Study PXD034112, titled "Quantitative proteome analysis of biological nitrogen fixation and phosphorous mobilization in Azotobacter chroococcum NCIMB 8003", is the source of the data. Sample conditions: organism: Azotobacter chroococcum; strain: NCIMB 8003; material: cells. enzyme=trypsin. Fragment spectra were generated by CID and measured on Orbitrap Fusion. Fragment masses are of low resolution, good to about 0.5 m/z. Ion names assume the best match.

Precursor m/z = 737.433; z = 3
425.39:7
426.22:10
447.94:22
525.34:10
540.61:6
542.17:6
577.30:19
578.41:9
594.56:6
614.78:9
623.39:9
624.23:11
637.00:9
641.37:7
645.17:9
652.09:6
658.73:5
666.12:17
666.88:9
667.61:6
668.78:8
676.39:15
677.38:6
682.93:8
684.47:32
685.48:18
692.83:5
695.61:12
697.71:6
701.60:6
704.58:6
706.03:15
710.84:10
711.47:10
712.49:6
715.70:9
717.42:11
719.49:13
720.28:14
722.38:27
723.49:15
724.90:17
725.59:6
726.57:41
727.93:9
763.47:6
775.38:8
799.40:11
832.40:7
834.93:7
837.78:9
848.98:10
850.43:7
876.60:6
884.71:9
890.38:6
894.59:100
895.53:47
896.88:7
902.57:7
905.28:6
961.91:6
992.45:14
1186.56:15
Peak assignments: y7 (684.47), y9 (894.59), y9^2+ (447.94), y12^2+ (614.78), y16^2+ (834.93), y17^2+ (884.71), b5 (542.17), b6 (641.37), y9-H2O (876.60), b6-H2O (623.39), b6-NH3 (624.23), b7-H2O (722.38), b8-H2O (850.43), y7 M+1 (685.48), b7-H2O M+1 (723.49), y9 M+1 (895.53)
ID: QGQEVVVKDGYIPLPAKVAAK
Conf.: probable, 90%
Other contenders: -
Chemical formula: C101H168N26O29
Cleavages seen: 6 of 20
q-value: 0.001
Measured neutral mass: 2209.277 Da
Order not fixed by the main ion series: Q1-E4, V7-D9, G10-I12, P13-L14, P15-K21